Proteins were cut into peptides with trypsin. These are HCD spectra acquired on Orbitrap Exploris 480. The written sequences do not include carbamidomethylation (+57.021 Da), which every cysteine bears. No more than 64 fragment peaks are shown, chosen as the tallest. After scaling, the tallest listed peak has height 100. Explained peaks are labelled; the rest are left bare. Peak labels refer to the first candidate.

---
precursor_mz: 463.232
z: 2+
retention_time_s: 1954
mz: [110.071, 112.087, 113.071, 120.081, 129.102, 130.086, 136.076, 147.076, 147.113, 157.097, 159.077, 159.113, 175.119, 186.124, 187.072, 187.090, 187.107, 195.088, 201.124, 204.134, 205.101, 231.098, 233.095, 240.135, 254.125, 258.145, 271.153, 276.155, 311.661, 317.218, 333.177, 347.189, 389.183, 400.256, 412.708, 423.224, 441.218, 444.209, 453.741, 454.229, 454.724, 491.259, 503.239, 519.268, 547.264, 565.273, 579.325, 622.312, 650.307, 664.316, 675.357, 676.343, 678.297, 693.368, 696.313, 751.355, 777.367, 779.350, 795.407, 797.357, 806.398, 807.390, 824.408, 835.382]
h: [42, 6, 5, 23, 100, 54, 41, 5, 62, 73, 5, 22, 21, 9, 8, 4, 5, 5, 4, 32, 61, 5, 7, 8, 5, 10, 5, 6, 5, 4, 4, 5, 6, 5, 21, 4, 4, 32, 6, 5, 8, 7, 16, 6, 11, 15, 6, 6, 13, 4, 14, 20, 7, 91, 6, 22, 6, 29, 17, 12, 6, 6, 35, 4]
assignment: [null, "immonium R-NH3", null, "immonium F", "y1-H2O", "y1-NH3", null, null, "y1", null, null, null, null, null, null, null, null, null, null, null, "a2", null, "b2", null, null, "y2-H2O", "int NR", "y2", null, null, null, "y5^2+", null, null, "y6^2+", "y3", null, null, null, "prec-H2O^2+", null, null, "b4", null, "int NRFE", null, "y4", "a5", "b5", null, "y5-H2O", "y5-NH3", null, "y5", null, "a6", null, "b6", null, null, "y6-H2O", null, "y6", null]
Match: TMNRFEK, almost certain
Formula: C39H64N12O12S
Bonds covered: 6 of 6
Neutral mass: 924.449 Da
Order not fixed by the main ion series: none